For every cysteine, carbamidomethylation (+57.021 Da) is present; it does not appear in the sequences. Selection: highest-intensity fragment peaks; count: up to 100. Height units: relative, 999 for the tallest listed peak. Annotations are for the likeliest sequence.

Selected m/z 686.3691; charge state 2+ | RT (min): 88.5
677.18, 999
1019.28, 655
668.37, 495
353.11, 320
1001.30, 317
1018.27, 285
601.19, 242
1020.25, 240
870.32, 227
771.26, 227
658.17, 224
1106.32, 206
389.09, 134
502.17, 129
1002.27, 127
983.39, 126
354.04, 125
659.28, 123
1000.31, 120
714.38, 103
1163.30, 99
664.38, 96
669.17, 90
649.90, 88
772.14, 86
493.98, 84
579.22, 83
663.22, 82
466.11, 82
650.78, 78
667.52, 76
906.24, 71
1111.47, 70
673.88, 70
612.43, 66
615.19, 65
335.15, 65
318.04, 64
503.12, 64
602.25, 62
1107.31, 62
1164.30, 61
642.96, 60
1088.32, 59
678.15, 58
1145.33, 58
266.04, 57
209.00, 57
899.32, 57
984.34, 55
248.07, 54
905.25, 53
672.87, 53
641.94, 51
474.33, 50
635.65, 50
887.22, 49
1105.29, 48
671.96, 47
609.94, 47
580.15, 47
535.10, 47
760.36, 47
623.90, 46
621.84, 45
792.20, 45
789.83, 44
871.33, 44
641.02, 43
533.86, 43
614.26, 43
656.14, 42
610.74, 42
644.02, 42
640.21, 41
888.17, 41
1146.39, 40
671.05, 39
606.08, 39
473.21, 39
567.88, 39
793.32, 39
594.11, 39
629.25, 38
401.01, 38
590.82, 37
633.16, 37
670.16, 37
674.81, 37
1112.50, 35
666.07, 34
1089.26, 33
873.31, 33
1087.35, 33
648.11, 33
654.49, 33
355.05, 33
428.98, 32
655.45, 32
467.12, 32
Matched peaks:
m/z 473.21: y3+ +YYK
m/z 658.17: y5+ +GQ
m/z 870.32: y7+ +VL
m/z 983.39: y8+ +L
m/z 1111.47: y10+ +GA
m/z 318.04: b3+ +(+26.02)-YAG
m/z 389.09: b4+ +A
m/z 502.17: b5+ +L
m/z 714.38: b7+ +VL
m/z 899.32: b9+ +GQ
m/z 640.21: y5-H2O+
m/z 601.19: y4+ or b6+
m/z 771.26: y6+ or b8+
m/z 677.18: precursor-H2O++
m/z 659.28: y5+ isotope
m/z 984.34: y8+ isotope
m/z 1112.50: y10+ isotope
Best hit: (+26.02)-YAGALVLGQYYK (90%)
Modified residues: an acetaldehyde adduct on the N-terminus
Precursor error: +0.2 ppm
Source protein: Intermembrane phospholipid transport system binding protein MlaC (mlaC, P0ADV7)
Residues: 72-83
Precursor neutral mass: 1370.724 Da
Residues whose order the peaks leave open: Y1-A2, V6-L7, G8-Q9, Y10-K12

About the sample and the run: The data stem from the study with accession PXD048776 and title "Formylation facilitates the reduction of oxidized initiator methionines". The biological material was derived from Escherichia coli. The proteins had been digested by trypsin. Dissociation method: CID. Fragment masses are of low resolution, good to about 0.5 m/z.